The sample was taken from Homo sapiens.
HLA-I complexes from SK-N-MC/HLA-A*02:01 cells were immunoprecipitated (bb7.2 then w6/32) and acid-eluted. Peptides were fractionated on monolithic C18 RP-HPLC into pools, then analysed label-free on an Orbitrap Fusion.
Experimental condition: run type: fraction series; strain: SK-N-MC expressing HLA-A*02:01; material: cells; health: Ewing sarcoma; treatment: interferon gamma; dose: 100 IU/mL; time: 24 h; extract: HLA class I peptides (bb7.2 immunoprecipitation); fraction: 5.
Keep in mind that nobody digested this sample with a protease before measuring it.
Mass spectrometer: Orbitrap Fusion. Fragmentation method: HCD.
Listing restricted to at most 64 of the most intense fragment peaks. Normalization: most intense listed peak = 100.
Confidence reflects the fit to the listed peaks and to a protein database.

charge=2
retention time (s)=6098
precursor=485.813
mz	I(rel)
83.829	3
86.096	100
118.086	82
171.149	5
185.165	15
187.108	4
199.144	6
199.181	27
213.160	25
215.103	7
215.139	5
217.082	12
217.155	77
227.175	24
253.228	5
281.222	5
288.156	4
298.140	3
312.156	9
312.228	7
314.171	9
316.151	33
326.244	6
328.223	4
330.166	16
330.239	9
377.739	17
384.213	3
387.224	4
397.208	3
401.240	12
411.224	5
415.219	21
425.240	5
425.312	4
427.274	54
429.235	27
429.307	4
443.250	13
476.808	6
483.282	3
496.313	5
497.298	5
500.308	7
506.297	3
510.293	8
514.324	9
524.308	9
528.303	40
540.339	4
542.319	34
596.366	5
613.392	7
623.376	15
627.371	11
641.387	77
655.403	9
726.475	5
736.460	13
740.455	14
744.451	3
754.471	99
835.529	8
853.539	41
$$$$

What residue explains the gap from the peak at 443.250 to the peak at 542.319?
Gap 99.069: valine (V), residue mass 99.068.

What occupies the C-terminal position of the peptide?
Valine [V].

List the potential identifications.
ILTDVVIVV [almost certain]

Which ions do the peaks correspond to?
86.096	immonium L/I
754.471	b7
118.086	y1
217.155	y2
641.387	b6
853.539	b8
542.319	b5
316.151	int(TDV)
429.235	int(LTDV)
199.181	a2
213.160	int(VI)
227.175	b2
415.219	int(TDVV)
330.166	int(LTD)
623.376	b6-H2O
185.165	int(VI-CO)
736.460	b7-H2O
443.250	b4
217.082	int(TD)
314.171	int(DVV)
524.308	b5-H2O
514.324	a5
330.239	y3
312.156	int(LTD-H2O)
835.529	b8-H2O
613.392	a6
312.228	y3-H2O
215.103	int(DV)
199.144	y2-H2O
476.808	precursor-H2O++
726.475	a7
425.240	b4-H2O
215.139	int(LT)
328.223	b3
429.307	y4
187.108	int(DV-CO)
298.140	int(TDV-H2O)
744.451	y7

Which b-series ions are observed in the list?
b2, b3, b4, b5, b6, b7 and b8.